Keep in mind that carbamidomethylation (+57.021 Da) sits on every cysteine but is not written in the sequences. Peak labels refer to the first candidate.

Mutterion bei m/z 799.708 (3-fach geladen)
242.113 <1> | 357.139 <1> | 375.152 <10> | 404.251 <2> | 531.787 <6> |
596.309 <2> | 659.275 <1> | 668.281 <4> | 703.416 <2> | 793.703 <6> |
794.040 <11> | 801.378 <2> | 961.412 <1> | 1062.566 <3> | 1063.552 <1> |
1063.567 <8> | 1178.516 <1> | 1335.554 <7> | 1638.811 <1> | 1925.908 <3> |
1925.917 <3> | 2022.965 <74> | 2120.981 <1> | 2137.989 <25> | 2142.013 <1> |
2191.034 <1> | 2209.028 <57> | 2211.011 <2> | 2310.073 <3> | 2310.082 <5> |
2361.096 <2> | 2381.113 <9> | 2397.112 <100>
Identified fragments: b3-H2O (242.113), b4-H2O (357.139), b4 (375.152), y4 (404.251), y9 2+ (531.787), y10 2+ (596.309), b12-H2O 2+ (659.275), b12 2+ (668.281), y6 (703.416), parent-H2O 3+ (793.703), parent-NH3 3+ (794.040), y9 (1062.566), b12 (1335.554), y13 (1638.811), y16 (1925.908), y17 (2022.965), y18-NH3 (2120.981), y18 (2137.989), y19-H2O (2191.034), y19 (2209.028), y20 (2310.073), parent (2397.112)
Peptide: STADPSAEHFYEPDFWIISGK
Match confidence: confident, 99%
Next best: none
PTMs: none
Chemical formula: C111H153N25O35
Share of listed intensity explained: 90%
Cleavages seen: 10 of 20
Source protein: Minor head protein (A0AB39AIH1)
Precursor neutral mass: 2396.102 Da
Cleavage: one end was not made by the enzyme

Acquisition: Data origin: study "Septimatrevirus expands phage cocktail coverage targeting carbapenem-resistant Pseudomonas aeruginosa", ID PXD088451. Enzyme used for proteolysis: trypsin. Note that the instrument was timsTOF HT.